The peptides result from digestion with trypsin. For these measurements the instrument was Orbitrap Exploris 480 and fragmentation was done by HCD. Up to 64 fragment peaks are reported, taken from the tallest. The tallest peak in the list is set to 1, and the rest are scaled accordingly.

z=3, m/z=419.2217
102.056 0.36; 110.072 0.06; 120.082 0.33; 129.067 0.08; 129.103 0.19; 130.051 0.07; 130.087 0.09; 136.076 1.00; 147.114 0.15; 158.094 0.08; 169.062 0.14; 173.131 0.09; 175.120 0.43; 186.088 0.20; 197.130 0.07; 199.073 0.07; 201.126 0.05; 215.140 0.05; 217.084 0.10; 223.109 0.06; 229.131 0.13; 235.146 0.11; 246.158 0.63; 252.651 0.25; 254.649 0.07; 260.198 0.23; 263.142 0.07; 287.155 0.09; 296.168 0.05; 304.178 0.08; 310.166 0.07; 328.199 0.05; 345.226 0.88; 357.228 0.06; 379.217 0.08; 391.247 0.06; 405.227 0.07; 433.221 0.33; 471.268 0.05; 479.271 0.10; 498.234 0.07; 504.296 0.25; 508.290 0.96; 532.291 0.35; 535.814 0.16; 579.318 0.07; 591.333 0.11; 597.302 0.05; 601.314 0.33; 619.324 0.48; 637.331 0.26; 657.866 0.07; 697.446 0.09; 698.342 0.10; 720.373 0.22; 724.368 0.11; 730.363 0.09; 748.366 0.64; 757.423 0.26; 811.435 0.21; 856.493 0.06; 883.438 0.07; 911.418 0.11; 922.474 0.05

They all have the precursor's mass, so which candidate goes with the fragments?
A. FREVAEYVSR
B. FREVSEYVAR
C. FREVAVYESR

The answer is FREVSEYVAR, option B. b and y ions matched in the spectrum: 5 for A, 13 for B and 5 for C.

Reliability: very high
What each peak is: {"102.06": "immonium E", "120.08": "immonium F", "136.08": "immonium Y", "158.09": "y1-17", "175.12": "y1", "199.07": "internal-SE-18", "217.08": "internal-SE", "229.13": "y2-17", "235.15": "internal-YV-28", "246.16": "y2", "254.65": "y4^2+", "263.14": "internal-YV", "287.16": "b2-17", "304.18": "b2", "310.17": "b5^2+", "328.20": "y3-17", "345.23": "y3", "405.23": "a3", "433.22": "b3", "504.30": "a4", "508.29": "y4", "532.29": "b4", "591.33": "a5", "601.31": "b5-18", "619.32": "b5", "637.33": "y5", "720.37": "a6", "724.37": "y6", "730.36": "b6-18", "748.37": "b6"}